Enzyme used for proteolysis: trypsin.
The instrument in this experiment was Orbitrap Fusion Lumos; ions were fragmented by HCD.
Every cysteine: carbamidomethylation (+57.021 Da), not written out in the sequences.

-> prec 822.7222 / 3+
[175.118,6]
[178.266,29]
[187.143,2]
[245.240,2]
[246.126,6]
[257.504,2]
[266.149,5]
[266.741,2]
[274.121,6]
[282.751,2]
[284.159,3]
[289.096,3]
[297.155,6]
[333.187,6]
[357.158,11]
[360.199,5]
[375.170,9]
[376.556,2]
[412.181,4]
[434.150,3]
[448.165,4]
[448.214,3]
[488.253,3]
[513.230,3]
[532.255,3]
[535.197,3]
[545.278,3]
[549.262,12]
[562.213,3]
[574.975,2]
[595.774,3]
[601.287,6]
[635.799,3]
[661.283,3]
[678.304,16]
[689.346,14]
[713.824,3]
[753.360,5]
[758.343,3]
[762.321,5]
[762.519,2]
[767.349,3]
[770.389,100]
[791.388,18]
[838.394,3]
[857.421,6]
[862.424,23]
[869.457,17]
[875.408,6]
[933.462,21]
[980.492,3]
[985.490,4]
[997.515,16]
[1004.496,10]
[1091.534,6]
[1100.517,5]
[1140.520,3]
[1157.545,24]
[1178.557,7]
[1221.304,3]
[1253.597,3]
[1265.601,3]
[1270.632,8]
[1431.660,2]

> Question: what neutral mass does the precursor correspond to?
It is 2465.145 Da, since (m/z − 1.00728) × 3 gives that value.

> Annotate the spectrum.
* 175.118 = y1
* 297.155 = internal-PAQ
* 333.187 = y3
* 412.181 = internal-PAQD
* 448.214 = y4
* 513.230 = internal-PAQDT
* 549.262 = y5
* 601.287 = b12²⁺
* 635.799 = b13-H2O²⁺
* 661.283 = y6-NH3
* 678.304 = y6
* 689.346 = b7
* 758.343 = b16-H2O²⁺
* 767.349 = b16²⁺
* 791.388 = y7
* 838.394 = b18²⁺
* 862.424 = y8
* 933.462 = y9
* 985.490 = b10
* 1004.496 = y10
* 1091.534 = y11
* 1100.517 = b11
* 1178.557 = y12
* 1265.601 = y13

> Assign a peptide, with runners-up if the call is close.
#1 KLSSSDAPAQDTSSSAAALETDASR (0.99)

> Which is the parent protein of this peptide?
Kinesin-like protein KIF21A (KIF21A, A0A2I3N9H1, Papio anubis), residues 851 to 875.